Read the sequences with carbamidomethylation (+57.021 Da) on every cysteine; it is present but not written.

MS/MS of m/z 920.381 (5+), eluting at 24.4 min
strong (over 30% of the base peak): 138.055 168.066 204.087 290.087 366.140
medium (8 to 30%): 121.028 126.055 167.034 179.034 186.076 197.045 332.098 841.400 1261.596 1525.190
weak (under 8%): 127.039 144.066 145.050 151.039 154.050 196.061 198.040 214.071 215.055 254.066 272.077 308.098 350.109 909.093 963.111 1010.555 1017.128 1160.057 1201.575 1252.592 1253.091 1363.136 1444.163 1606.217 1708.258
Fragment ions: -
Rank 1: unassigned

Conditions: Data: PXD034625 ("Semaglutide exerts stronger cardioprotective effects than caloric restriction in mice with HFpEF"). The specimen is from Mus musculus. Experimental condition: material: blood plasma. Proteolysis: trypsin. Ions fragmented via HCD.